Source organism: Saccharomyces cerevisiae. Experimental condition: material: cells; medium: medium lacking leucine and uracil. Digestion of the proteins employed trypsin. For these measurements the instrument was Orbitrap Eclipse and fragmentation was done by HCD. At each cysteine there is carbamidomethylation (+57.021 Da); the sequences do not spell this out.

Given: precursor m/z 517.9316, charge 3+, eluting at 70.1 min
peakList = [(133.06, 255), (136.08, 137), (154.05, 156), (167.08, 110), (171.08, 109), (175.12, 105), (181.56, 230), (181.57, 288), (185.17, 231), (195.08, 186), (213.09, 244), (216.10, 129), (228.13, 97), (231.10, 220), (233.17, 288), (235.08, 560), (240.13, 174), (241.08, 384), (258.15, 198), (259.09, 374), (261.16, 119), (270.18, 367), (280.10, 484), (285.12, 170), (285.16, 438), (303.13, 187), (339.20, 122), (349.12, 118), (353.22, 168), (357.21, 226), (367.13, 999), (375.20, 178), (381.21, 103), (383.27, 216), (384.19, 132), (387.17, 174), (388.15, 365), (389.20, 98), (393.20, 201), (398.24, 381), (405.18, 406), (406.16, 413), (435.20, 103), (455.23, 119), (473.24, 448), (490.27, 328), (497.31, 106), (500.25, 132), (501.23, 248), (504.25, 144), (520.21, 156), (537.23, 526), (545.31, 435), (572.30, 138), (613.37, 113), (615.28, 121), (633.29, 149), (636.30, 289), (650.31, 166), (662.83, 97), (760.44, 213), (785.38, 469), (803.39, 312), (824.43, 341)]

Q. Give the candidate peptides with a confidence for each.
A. EEFINK(ac)LVK(ac)SM(ox)N
Confidence: 90%
Alternatives: none

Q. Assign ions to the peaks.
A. [(367.13, "y3"), (537.23, "y4"), (280.10, "y2"), (785.38, "b6-H2O"), (473.24, "y4-CH4SO"), (545.31, "int(FINK(ac))"), (406.16, "b3"), (405.18, "int(K(ac)SM(ox))"), (241.08, "b2-H2O"), (398.24, "int(INK(ac))"), (259.09, "b2"), (388.15, "b3-H2O"), (803.39, "b6"), (636.30, "y5"), (133.06, "y1"), (501.23, "b4-H2O"), (357.21, "int(VK(ac)S)"), (231.10, "a2"), (383.27, "int(K(ac)LV)"), (393.20, "b6-H2O 2+"), (303.13, "y3-CH4SO"), (375.20, "int(FIN)"), (387.17, "int(K(ac)SM(ox)-H2O)"), (520.21, "y4-NH3"), (633.29, "b5"), (504.25, "int(EFIN)"), (572.30, "y5-CH4SO"), (216.10, "y2-CH4SO"), (339.20, "int(VK(ac)S-H2O)"), (615.28, "b5-H2O"), (349.12, "y3-H2O"), (497.31, "int(NK(ac)LV)")]

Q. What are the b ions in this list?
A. b2, b3, b5 and b6.